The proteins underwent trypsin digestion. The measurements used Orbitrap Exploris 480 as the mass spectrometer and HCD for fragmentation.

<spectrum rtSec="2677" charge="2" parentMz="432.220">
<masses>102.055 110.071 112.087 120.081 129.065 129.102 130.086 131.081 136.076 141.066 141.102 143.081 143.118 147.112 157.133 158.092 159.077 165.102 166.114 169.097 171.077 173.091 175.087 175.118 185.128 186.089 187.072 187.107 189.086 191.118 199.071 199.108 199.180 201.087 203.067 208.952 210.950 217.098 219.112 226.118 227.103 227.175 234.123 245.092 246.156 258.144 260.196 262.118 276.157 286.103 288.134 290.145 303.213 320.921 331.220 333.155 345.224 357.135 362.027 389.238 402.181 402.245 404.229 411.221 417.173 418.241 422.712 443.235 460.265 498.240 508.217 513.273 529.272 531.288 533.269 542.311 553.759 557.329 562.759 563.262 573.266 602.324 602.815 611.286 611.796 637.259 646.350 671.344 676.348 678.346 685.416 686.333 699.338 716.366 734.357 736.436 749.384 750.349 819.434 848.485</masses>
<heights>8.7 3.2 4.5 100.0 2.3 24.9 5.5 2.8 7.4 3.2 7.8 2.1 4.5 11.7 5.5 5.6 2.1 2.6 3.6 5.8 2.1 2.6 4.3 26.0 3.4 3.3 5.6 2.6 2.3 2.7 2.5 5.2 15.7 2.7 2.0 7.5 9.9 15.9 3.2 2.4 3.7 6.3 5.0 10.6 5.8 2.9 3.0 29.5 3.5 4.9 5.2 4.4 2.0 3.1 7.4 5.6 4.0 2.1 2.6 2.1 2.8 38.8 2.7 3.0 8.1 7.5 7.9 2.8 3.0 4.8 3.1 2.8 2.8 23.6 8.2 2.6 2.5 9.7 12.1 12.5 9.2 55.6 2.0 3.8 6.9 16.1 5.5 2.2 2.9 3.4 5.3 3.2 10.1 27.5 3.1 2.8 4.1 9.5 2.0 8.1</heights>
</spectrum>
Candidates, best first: {"FNAEGVAR": 0.99}
PTMs: none
Chemical formula: C37H58N12O12
Monoisotopic mass: 862.4297 Da
Intensity explained: 47%
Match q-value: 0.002
Source protein: 2-hydroxyacid dehydrogenase (RL0189, Q1MMX4)
Protein positions: 13-20
Taxon: Rhizobium johnstonii
Fragment matches: [(120.081, "immonium F"), (602.324, "y6"), (402.245, "y4"), (262.118, "b2"), (716.366, "y7"), (175.118, "y1"), (531.288, "y5"), (245.092, "b2-NH3"), (699.338, "y7-NH3"), (102.055, "immonium E"), (246.156, "y2"), (158.092, "y1-NH3"), (333.155, "b3"), (187.072, "int. EG"), (234.123, "a2"), (112.087, "immonium R-NH3"), (345.224, "y3"), (513.273, "y5-H2O"), (201.087, "int. AE"), (173.091, "int. AE-CO"), (159.077, "int. EG-CO")]